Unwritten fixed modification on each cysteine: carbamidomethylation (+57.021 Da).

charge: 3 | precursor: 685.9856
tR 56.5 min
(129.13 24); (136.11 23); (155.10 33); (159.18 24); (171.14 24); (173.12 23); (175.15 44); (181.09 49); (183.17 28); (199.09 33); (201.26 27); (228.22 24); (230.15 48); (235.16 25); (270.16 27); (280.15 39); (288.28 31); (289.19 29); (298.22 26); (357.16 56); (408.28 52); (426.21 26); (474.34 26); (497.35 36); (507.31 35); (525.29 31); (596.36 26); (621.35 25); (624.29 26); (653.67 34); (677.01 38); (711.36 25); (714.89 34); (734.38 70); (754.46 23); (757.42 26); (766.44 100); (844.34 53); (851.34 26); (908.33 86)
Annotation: 129.13 = b(2)+; 175.15 = y(1)+; 228.22 = b(3)+; 289.19 = y(2)+; 408.28 = b(5)-H2O+; 426.21 = b(5)+; 474.34 = y(4)+; 507.31 = b(6)-H2O+; 525.29 = b(6)+; 621.35 = y(5)+; 757.42 = y(15)-H2O++; 766.44 = b(9)+ or y(15)++; 851.34 = y(7)+; 908.33 = y(8)+
Proposed sequence: AGVPTVPGSDGPLGDDM(ox)NANR (0.99)
Theoretical neutral mass: 2054.9327 Da; Mass error: +1.1 ppm; Bond coverage: 10 of 20; Measured neutral mass: 2054.935 Da; Order taken from the database: A1-G2, P4-T5, P7-L13, N18-A19

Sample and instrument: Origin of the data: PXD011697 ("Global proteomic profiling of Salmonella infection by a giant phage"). The sample material stems from Salmonella phage SPN3US. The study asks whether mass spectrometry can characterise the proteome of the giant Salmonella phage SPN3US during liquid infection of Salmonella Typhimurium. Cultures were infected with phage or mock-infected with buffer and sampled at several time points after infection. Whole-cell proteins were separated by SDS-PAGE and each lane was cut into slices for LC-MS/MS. Conditions of this sample: material: cells; medium: M9CA medium with glucose. Enzyme used for proteolysis: trypsin. Tandem mass spectra were obtained on Orbitrap Fusion Lumos. Low-resolution MS/MS; allow 0.5 m/z on fragment masses.